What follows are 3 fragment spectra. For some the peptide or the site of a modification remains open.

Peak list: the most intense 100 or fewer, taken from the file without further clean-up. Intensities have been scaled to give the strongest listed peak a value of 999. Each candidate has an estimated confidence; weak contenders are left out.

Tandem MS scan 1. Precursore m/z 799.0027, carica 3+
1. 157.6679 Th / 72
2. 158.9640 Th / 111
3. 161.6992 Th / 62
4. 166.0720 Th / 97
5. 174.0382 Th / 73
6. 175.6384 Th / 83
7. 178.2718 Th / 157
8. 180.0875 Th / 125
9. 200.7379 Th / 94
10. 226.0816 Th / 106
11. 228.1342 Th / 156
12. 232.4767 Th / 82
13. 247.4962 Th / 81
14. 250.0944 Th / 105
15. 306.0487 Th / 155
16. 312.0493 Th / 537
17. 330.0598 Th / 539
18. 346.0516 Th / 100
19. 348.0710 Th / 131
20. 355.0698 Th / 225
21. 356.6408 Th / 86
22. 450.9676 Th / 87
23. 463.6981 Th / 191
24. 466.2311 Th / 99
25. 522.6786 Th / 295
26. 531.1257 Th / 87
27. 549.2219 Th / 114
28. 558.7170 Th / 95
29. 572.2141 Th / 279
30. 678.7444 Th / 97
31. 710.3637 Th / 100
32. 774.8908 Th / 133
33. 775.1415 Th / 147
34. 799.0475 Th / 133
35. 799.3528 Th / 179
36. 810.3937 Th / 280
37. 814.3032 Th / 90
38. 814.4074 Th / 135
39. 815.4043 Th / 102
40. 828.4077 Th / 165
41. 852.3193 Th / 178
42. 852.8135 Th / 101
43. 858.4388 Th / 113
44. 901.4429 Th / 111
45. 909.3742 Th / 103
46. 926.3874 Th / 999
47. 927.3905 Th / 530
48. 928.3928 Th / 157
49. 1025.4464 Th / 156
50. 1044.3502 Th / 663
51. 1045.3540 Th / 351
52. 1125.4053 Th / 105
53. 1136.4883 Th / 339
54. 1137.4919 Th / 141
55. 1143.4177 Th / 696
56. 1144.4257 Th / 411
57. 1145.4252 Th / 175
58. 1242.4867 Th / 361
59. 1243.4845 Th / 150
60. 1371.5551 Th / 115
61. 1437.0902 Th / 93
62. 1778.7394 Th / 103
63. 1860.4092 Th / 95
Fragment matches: -
Possible identities: no peptide assigned

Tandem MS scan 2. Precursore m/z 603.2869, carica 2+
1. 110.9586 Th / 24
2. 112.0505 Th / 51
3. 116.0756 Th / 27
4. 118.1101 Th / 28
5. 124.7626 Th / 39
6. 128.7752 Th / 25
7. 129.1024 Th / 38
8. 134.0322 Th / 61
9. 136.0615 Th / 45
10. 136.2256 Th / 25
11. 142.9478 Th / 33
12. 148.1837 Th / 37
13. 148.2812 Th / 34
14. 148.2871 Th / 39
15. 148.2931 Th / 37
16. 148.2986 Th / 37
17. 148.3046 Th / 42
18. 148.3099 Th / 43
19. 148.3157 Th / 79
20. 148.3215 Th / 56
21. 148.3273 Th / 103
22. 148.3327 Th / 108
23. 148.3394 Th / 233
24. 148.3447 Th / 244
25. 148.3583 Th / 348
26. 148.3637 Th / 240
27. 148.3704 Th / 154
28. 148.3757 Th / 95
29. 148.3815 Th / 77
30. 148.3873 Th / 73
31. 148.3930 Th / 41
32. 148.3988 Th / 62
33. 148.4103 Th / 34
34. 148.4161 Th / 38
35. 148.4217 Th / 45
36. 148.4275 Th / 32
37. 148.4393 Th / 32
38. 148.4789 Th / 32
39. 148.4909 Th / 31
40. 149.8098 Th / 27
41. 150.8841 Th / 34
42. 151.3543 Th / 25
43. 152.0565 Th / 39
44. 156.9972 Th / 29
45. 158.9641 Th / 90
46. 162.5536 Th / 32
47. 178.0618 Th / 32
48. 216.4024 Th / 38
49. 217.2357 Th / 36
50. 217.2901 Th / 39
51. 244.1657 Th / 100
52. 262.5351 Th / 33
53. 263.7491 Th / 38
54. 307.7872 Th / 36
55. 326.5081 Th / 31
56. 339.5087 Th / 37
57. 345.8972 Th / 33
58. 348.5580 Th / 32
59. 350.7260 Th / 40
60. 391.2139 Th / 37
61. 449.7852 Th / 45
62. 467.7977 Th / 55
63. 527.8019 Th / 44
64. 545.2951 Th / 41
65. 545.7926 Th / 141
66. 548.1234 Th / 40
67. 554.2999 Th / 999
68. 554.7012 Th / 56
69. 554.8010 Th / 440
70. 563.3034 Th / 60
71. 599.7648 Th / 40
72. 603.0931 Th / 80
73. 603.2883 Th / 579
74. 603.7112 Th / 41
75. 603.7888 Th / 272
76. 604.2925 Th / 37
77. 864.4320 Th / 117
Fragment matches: -
Possible identities: no peptide assigned

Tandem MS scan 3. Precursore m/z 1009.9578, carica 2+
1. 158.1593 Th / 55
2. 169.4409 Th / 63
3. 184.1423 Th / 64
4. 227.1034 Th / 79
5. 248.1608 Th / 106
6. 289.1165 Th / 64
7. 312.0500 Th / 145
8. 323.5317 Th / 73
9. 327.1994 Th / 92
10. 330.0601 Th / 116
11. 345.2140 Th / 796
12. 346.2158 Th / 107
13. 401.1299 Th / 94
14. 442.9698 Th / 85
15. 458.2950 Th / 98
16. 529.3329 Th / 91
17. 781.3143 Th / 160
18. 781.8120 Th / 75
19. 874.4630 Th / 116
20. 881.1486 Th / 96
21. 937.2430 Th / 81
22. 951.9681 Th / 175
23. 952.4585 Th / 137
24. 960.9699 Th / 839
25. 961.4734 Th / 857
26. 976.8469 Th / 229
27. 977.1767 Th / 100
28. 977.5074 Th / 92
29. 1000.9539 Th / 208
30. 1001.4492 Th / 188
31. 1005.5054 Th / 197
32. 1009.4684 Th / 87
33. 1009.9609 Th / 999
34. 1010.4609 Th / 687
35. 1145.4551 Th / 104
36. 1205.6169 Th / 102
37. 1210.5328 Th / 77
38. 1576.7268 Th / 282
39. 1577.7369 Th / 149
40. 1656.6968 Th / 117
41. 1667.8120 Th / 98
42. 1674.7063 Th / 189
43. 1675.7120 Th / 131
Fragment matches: -
Possible identities: unidentified

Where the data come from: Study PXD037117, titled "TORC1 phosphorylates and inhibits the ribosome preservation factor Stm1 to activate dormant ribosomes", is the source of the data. Organisms in this study: Saccharomyces cerevisiae and Homo sapiens. Instrument = Orbitrap Fusion Lumos.